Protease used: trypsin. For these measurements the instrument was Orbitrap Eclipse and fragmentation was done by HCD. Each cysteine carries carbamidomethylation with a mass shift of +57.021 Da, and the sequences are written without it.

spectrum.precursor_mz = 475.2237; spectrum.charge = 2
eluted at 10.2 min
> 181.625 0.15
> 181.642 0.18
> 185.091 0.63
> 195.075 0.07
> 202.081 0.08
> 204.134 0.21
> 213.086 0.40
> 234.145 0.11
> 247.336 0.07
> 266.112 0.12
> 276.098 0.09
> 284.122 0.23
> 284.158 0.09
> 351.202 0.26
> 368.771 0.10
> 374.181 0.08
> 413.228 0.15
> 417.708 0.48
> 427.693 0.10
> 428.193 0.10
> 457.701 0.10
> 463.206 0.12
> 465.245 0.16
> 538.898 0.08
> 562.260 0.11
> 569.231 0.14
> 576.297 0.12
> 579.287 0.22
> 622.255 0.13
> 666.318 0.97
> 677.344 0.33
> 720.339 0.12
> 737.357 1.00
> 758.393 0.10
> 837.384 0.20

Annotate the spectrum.
204.13 y2
351.20 y3
465.25 y4
579.29 y5
666.32 y6
737.36 y7
417.71 y8++
213.09 b2
284.12 b3
562.26 y5-NH3
195.08 b2-H2O
266.11 b3-H2O
185.09 a2
202.08 internal SN

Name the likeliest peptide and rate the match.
{"DPASNNFGK": "99%"}

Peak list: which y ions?
y2, y3, y4, y5, y6, y7 and y8.

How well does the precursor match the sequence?
Theoretical m/z 475.2223; mass error +2.9 ppm.

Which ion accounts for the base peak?
m/z 737.357: y7, the last 7 residues (ASNNFGK), charge 1+.